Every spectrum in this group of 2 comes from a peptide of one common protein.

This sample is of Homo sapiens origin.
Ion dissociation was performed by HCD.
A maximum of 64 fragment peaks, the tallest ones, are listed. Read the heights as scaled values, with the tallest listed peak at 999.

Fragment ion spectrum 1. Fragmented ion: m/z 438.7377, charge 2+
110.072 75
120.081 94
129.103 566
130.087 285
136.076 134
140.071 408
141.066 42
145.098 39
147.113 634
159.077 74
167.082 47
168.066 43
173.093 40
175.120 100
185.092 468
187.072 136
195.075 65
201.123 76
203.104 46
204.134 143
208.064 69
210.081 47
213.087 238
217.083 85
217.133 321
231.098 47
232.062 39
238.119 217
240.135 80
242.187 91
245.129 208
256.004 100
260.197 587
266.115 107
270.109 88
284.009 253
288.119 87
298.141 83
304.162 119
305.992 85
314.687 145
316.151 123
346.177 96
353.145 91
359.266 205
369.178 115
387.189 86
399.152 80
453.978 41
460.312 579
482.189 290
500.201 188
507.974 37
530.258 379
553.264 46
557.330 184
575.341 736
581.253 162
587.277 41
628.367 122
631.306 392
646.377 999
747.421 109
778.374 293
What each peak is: y(1) at 147.113 | y(2) at 260.197 | y(3) at 359.266 | y(4) at 460.312 | y(5) at 575.341 | y(6) at 646.377 | y(7) at 747.421 | b(2) at 231.098 | y(1)-H2O at 129.103 | y(1)-NH3 at 130.087 | y(2)-H2O at 242.187 | y(5)-H2O at 557.330 | y(6)-H2O at 628.367 | y(6)-H2O++ at 314.687 | b(2)-H2O at 213.087 | b(4)-H2O at 399.152 | b(5)-H2O at 500.201 | a(2) at 203.104 | int. TA-CO at 145.098 | int. AD-CO at 159.077 | int. TA at 173.093 | int. AD at 187.072 | int. TV at 201.123 | int. DT at 217.083 | int. TAD-H2O at 270.109 | int. TAD at 288.119 | int. DTV-H2O at 298.141 | int. DTV at 316.151 | int. ADTV at 387.189
Leading candidate: ETADTVLK
Confidence in the match: 99%
Alternatives: none found

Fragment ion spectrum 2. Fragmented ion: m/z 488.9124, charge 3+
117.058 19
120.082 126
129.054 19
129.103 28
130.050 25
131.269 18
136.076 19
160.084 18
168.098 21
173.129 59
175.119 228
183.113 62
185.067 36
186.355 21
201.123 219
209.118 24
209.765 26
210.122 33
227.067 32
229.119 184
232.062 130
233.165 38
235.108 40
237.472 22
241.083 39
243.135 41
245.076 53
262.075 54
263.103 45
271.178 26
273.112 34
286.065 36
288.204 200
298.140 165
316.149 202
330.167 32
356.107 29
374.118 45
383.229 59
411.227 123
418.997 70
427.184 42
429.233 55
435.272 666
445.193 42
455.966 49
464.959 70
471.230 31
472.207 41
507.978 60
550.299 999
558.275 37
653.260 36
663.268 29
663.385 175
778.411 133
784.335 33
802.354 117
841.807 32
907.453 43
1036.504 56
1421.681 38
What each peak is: y(1) at 175.119 | y(2) at 288.204 | y(3) at 435.272 | y(4) at 550.299 | y(5) at 663.385 | y(6) at 778.411 | y(7) at 907.453 | y(8) at 1036.504 | b(2) at 229.119 | b(3) at 316.149 | b(4) at 429.233 | b(5) at 558.275 | b(7) at 802.354 | y(2)-NH3 at 271.178 | b(3)-H2O at 298.140 | b(4)-H2O at 411.227 | b(7)-H2O at 784.335 | a(2) at 201.123 | int. ED-H2O at 227.067 | int. DF-CO at 235.108 | int. LE at 243.135 | int. ED at 245.076 | int. DF at 263.103 | int. SLE at 330.167 | int. EED-H2O at 356.107 | int. EED at 374.118 | int. DSLE at 445.193 | immonium F at 120.082
Leading candidate: LDSLEEDLDFLR
Confidence in the match: 99%
Alternatives: none found

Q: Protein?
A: Prefoldin subunit 3 (VBP1, P61758).

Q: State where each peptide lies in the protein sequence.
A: ETADTVLK (44-51), LDSLEEDLDFLR (155-166).

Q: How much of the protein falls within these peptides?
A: Covered residues: 20/197 (10%).